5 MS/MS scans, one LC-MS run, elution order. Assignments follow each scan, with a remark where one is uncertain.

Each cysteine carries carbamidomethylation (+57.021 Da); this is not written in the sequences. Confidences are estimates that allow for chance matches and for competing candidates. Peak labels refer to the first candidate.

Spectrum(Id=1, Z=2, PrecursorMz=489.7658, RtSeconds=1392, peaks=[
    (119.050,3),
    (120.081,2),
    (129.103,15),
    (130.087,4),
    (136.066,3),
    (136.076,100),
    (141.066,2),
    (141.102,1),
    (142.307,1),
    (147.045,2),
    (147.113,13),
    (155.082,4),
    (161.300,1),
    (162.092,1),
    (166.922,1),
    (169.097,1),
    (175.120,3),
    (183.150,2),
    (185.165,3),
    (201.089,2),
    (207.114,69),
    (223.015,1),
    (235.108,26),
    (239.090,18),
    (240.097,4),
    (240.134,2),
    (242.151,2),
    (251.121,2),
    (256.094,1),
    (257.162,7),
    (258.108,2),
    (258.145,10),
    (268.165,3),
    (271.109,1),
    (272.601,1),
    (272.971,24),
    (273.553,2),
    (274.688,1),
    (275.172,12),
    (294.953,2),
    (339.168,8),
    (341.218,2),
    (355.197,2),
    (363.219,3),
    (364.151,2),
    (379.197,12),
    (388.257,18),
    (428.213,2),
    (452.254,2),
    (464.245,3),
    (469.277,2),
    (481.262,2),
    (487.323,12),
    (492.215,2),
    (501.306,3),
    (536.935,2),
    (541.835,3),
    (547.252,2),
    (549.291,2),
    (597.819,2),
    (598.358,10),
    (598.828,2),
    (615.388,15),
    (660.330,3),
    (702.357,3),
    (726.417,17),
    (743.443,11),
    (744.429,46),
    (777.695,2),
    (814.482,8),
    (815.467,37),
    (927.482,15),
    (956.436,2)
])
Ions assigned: 129.103: y1-H2O+, 130.087: y1-NH3+, 136.076: immonium Y, 147.113: y1+, 201.089: int AQ[Deamidated], 207.114: a2+, 235.108: b2+, 242.151: int LQ, 257.162: y2-H2O+, 258.108: int Q[Deamidated]Q, 258.145: y2-NH3+, 275.172: y2+, 341.218: int QVL, 364.151: b3+, 388.257: y3+, 428.213: int AQ[Deamidated]QV, 469.277: int QVLQ, 487.323: y4+, 492.215: b4+, 598.358: y5-NH3+, 615.388: y5+, 744.429: y6+, 815.467: y7+
Peptide matches:
- YAQ[Deamidated]QVLQK [firm, 99%]
Molecular formula: C44H71N11O14; Protein's organism: Homo sapiens

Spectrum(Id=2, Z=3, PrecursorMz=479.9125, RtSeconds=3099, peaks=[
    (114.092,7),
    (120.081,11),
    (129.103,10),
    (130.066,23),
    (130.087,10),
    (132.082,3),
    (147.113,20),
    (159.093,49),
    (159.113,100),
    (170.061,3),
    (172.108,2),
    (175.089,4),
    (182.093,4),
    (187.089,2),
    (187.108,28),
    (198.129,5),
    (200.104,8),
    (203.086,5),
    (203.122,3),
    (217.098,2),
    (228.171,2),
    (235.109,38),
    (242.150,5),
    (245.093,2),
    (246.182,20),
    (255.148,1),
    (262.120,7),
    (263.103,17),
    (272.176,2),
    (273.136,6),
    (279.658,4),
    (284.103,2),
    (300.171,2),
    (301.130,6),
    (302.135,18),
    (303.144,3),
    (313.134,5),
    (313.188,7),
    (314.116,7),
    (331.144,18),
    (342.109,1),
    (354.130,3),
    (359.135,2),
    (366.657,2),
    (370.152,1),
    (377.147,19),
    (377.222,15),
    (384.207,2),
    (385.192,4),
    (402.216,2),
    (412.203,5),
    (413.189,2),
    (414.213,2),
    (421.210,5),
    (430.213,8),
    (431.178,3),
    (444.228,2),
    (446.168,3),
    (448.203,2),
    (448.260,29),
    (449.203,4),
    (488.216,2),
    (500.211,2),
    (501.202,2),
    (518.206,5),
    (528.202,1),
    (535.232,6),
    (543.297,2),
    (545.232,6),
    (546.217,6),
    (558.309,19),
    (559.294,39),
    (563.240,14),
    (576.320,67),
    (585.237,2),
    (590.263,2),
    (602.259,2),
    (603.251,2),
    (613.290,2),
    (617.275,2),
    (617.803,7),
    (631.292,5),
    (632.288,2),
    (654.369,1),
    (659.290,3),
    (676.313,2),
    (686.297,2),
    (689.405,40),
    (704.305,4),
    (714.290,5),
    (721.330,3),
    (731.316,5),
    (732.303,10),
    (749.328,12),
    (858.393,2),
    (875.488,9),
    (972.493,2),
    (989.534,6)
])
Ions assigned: 120.081: immonium F, 129.103: y1-H2O+, 130.087: y1-NH3+, 147.113: y1+, 159.093: immonium W, 159.113: a2+, 172.108: int QA-CO, 175.089: int AM-CO, 187.108: b2+, 200.104: int QA, 203.086: int AM, 228.171: y2-H2O+, 235.109: int DF-CO, 242.150: int LQ, 246.182: y2+, 262.120: int FN, 263.103: int DF, 272.176: int WL-CO, 273.136: int NW-CO, 300.171: int WL, 301.130: int NW, 302.135: b3+, 313.188: int LQA, 331.144: int QAM, 377.147: int DFN, 377.222: y3+, 414.213: int NWL, 421.210: a4+, 430.213: int QAMV, 444.228: int LQAM, 448.260: y4+, 449.203: b4+, 545.232: b5-H2O+, 546.217: b5-NH3+, 559.294: y5-NH3+, 576.320: y5+, 617.803: y10-NH3++, 689.405: y6+, 721.330: a6+, 731.316: b6-H2O+, 732.303: b6-NH3+, 749.328: b6+, 875.488: y7+, 972.493: y8-NH3+, 989.534: y8+
Peptide matches:
- SVDFNWLQAMVK [firm, 99%]
Molecular formula: C66H100N16O18S; Protein's organism: Homo sapiens

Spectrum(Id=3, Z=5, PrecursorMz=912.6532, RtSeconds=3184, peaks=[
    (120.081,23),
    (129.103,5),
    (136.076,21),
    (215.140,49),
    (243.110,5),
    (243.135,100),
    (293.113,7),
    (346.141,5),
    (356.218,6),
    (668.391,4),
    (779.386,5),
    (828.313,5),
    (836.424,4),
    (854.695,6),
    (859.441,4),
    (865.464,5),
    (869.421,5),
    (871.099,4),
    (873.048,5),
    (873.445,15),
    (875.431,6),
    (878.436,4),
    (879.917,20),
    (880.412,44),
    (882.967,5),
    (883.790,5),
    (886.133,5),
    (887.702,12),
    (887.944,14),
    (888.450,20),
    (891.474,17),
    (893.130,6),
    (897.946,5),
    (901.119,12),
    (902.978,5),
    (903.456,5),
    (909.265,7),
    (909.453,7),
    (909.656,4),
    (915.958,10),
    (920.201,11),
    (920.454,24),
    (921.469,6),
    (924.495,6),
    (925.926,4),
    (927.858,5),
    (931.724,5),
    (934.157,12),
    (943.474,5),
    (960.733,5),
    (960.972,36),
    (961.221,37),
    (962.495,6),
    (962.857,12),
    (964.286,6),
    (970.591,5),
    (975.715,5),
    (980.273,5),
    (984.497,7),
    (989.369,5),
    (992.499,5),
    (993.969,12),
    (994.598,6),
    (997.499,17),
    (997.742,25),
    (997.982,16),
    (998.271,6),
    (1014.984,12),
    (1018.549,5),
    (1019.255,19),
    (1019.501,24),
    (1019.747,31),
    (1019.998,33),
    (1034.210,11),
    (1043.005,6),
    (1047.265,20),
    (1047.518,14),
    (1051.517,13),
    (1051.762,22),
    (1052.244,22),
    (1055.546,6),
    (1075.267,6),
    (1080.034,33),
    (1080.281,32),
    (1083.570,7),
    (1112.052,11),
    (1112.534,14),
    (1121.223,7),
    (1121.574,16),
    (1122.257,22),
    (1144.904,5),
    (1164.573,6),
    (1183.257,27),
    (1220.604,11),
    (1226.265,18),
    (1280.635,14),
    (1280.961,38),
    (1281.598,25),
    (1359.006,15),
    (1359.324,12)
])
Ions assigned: 120.081: immonium F, 129.103: y1-H2O+, 136.076: immonium Y, 215.140: a2+, 243.135: b2+, 356.218: b3+, 1121.223: y28+++, 1164.573: b20-H2O++, 1183.257: y30+++, 1226.265: y31+++, 1280.635: y32+++, 1280.961: y32+++ isotope
Peptide matches:
- IEIESFYEGEDFSETLTRAKFEELNMDLFRSTMKPVQK picked at isotope +1 [tentative, 60%]
- another sequence or form [tentative, 40%]

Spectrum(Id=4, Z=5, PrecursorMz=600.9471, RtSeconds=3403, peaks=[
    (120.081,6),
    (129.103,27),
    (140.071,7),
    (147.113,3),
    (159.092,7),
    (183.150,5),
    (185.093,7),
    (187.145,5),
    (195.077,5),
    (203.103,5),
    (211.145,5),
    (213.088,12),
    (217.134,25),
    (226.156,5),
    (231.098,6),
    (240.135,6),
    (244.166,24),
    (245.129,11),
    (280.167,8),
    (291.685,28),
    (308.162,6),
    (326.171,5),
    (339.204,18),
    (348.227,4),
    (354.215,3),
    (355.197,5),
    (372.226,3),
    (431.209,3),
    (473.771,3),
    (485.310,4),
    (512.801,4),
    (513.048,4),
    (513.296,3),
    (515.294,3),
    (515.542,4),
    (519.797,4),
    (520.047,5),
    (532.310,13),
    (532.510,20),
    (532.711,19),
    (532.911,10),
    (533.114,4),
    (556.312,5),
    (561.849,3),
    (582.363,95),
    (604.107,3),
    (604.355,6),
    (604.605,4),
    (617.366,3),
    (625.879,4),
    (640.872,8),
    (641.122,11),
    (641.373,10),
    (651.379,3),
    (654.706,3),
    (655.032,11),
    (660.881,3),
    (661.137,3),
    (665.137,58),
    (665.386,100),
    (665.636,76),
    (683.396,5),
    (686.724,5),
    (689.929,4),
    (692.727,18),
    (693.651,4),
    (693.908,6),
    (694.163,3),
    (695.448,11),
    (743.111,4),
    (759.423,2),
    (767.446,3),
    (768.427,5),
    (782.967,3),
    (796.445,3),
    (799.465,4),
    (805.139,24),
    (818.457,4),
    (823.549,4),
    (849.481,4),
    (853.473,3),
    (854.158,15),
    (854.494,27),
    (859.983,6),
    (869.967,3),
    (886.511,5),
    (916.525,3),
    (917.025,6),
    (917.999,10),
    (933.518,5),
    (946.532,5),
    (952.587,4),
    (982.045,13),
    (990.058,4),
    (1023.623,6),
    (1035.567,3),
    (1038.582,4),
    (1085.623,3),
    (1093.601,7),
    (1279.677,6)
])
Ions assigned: 120.081: immonium F, 129.103: y1-H2O+, 147.113: y1+, 159.092: immonium W, 203.103: a2+, 213.088: b2-H2O+, 226.156: y2-H2O+, 231.098: b2+, 244.166: y2+, 291.685: y5++, 326.171: b3-H2O+, 339.204: int PLQ, 348.227: y6++, 354.215: y3-H2O+, 355.197: y3-NH3+, 372.226: y3+, 431.209: int PFW, 485.310: y4+, 532.310: y21^5, 532.510: y21^5 isotope, 532.711: y21^5 2nd isotope, 532.911: y21^5 3rd isotope, 561.849: y10++, 582.363: y5+, 617.366: y11-NH3++, 625.879: y11++, 689.929: y12++, 695.448: y6+, 743.111: y18+++, 782.967: y13++, 799.465: int PFWVRL, 805.139: y19+++, 823.549: y7+, 854.158: y20+++, 854.494: y20+++ isotope, 886.511: y21+++, 952.587: y8+, 1023.623: y9+
Peptide matches:
- ETLPFWVRLFFWKQVAEKIPLQPK [firm, 99%]
Molecular formula: C149H222N34O32; Protein's organism: Homo sapiens

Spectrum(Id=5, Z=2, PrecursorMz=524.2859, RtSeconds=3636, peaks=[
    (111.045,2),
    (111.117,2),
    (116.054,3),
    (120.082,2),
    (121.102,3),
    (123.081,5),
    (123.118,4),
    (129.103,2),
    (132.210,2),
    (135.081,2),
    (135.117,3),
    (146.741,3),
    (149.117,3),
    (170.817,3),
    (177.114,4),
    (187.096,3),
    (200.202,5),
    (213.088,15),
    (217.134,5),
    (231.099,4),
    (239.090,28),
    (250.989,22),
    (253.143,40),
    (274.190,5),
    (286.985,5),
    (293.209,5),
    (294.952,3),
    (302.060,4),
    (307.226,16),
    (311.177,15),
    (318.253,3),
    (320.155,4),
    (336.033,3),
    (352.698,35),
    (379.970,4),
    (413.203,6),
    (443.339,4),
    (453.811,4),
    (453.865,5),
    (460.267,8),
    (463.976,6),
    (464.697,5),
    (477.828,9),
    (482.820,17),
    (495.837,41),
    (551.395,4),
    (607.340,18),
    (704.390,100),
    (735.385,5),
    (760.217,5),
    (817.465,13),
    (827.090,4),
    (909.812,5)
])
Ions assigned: 120.082: immonium F, 213.088: b2-H2O+, 231.099: b2+, 274.190: y2+, 352.698: y5++, 460.267: y3+, 607.340: y4+, 704.390: y5+, 817.465: y6+
Peptide matches:
- ETLPFWVR [firm, 99%]
Molecular formula: C51H74N12O12; Protein's organism: Homo sapiens

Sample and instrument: Biological source: Homo sapiens. The protease here was trypsin. Which fragmentation method? HCD.